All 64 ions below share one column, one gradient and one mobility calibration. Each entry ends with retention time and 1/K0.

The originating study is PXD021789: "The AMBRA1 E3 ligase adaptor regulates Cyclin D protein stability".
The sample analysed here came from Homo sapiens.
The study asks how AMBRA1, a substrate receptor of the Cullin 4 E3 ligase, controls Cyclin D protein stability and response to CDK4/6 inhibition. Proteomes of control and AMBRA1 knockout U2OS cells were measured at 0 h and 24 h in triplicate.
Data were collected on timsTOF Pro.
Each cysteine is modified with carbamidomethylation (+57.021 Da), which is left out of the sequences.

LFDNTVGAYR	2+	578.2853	15.9	0.892
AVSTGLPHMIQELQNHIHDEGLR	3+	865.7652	36.1	1.032
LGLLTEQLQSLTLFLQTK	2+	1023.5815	41.1	1.246
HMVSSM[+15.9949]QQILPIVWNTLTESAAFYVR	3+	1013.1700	43.9	1.052
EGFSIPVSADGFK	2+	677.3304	23.9	0.977
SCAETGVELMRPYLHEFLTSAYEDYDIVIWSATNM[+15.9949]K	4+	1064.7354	41.6	1.053
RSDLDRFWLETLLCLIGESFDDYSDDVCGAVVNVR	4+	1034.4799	47.0	1.009
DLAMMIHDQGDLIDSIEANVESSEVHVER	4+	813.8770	35.3	1.038
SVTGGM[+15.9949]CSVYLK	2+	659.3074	12.1	0.946
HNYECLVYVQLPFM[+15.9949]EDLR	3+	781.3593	29.6	0.929
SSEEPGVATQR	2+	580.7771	3.7	0.900
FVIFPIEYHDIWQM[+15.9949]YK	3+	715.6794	32.5	0.908
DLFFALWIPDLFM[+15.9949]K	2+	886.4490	46.4	1.125
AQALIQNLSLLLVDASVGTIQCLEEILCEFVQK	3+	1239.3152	47.5	1.227
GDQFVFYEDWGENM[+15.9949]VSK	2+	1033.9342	25.5	1.180
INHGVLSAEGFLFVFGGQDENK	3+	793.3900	31.8	0.957
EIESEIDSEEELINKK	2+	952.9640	18.6	1.200
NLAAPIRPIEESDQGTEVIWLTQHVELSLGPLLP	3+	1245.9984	41.8	1.207
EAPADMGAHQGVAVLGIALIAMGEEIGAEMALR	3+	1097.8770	47.0	1.118
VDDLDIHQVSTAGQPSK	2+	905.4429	13.8	1.170
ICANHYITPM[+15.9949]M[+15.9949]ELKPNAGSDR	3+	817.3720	13.8	0.971
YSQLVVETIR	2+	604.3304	18.0	0.916
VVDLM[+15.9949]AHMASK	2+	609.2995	10.1	0.950
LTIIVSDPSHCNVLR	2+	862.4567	20.3	1.153
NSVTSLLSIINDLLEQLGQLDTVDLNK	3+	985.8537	47.2	1.057
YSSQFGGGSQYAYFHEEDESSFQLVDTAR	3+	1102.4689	24.5	1.078
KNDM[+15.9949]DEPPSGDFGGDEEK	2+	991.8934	8.6	1.130
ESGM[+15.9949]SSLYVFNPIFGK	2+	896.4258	28.5	1.114
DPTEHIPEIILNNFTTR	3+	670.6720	29.3	0.864
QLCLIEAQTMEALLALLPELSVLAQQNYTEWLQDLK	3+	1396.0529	47.2	1.257
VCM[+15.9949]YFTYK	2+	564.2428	14.4	0.897
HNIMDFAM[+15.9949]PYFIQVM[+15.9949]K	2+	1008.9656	28.5	1.171
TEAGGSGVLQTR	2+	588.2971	7.3	0.896
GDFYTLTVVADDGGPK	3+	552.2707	20.4	0.860
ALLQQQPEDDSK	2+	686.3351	8.8	0.980
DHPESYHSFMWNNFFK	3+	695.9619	25.7	0.881
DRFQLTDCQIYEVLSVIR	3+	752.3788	35.8	0.980
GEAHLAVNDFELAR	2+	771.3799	19.1	1.024
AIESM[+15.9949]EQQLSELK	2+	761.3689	15.3	1.022
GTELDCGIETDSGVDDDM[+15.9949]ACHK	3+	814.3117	13.3	0.993
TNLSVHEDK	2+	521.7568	0.2	0.863
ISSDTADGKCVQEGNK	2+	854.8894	16.0	1.136
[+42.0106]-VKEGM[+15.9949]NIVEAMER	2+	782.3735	20.8	1.041
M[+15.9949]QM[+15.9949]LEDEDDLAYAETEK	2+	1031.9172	16.6	1.176
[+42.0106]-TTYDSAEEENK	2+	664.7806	8.5	0.941
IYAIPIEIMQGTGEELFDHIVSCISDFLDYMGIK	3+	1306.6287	47.2	1.231
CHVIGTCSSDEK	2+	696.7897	0.8	0.957
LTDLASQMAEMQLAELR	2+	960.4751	29.7	1.163
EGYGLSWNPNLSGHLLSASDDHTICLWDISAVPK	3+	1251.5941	33.6	1.155
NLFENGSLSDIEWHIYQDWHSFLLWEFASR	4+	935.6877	46.4	1.031
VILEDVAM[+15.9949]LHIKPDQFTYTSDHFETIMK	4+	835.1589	28.7	1.038
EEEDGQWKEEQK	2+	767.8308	4.0	1.014
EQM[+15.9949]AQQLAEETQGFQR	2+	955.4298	16.0	1.123
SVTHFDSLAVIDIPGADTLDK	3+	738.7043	28.0	0.917
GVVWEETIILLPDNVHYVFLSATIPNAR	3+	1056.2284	39.6	1.098
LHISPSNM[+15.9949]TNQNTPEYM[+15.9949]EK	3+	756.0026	11.3	0.917
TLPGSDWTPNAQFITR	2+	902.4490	23.9	1.121
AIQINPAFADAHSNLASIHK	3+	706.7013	20.0	0.949
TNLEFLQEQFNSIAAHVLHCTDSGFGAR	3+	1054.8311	38.2	1.100
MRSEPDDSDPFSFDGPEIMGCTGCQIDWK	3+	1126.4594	28.6	1.075
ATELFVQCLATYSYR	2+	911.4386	27.0	1.139
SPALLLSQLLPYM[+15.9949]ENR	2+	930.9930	32.3	1.165
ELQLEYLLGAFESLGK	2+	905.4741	42.2	1.118
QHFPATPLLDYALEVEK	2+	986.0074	29.6	1.191